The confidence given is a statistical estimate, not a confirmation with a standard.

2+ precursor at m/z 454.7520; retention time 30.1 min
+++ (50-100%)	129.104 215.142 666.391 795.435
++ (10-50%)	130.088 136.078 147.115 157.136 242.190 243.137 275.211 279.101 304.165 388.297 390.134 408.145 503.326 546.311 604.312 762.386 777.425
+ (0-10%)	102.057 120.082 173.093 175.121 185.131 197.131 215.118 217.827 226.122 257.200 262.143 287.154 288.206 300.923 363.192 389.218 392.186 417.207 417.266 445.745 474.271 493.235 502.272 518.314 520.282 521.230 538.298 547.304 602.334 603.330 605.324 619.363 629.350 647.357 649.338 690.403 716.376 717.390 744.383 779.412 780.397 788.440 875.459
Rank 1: FRIETDK
Estimated confidence: confident, 99%
PTMs: none | Elemental formula: C40H65N11O13 | Theoretical neutral mass: 907.4763 Da | Precursor mass error: +14.4 ppm | Matched intensity: 29% | Backbone bonds with an ion: 5 of 6 | Precursor neutral mass: 907.489 Da | Residues whose order the peaks leave open: F1-R2
Annotation: 129.104 [y1-H2O] | 147.115 [y1] | 762.386 [b6] | 130.088 [y1-NH3] | 546.311 [b4] | 287.154 [b2-NH3] | 102.057 [Imm-E] | 120.082 [Imm-F] | 445.745 [p-H2O++] | 647.357 [b5] | 262.143 [y2] | 363.192 [y3] | 744.383 [b6-H2O] | 605.324 [y5] | 518.314 [a4] | 629.350 [b5-H2O] | 417.266 [b3] | 619.363 [a5]

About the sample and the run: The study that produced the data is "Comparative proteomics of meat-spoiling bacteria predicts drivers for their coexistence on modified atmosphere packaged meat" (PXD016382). Conditions of this sample: material: bacterial cells; medium: meat simulation medium; time: exponential growth phase. Digestion enzyme: trypsin. MS instrument: Q Exactive HF-X | fragmentation: HCD.